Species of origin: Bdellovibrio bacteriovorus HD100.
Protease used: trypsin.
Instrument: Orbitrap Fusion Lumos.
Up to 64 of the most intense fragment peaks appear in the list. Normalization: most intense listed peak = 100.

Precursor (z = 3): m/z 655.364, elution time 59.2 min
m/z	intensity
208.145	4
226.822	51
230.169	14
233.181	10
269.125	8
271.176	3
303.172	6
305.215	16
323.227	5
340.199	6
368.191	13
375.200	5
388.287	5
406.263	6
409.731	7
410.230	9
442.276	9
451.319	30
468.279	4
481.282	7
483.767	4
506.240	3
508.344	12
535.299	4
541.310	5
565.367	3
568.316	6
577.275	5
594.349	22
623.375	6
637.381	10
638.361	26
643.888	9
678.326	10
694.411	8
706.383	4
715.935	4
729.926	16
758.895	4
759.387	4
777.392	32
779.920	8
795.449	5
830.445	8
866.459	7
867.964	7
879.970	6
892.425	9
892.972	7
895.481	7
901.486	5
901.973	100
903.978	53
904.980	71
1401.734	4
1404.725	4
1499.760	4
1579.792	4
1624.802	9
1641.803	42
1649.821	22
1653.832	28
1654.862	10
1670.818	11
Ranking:
- [+304.2071]-TFSK[+304.2071]DVTAMAER (confidence 99%)
Chemical formula: C73[13C]14H144N18[15N]4O26S; Source protein: RNA polymerase sigma factor SigA (rpoD, Q6MR57); Location: 290-301; Organism: Bdellovibrio bacteriovorus; Precursor neutral mass: 1963.070 Da
Identified fragments:
208.145	4	none
226.822	51	none
230.169	14	none
233.181	10	none
269.125	8	none
271.176	3	none
303.172	6	none
305.215	16	whole tag
323.227	5	none
340.199	6	none
368.191	13	none
375.200	5	y3
388.287	5	none
406.263	6	b1
409.731	7	none
410.230	9	none
442.276	9	none
451.319	30	none
468.279	4	none
481.282	7	none
483.767	4	none
506.240	3	y4
508.344	12	none
535.299	4	none
541.310	5	none
565.367	3	none
568.316	6	none
577.275	5	y5
594.349	22	b5++
623.375	6	none
637.381	10	none
638.361	26	none
643.888	9	b6++
678.326	10	y6
694.411	8	b7++
706.383	4	y10++
715.935	4	none
729.926	16	b8++
758.895	4	none
759.387	4	y7-H2O
777.392	32	y7
779.920	8	y11++
795.449	5	b9++
830.445	8	none
866.459	7	none
867.964	7	none
879.970	6	none
892.425	9	y8
892.972	7	none
895.481	7	b11++
901.486	5	none
901.973	100	none
903.978	53	none
904.980	71	none
1401.734	4	none
1404.725	4	none
1499.760	4	none
1579.792	4	none
1624.802	9	none
1641.803	42	none
1649.821	22	none
1653.832	28	none
1654.862	10	none
1670.818	11	none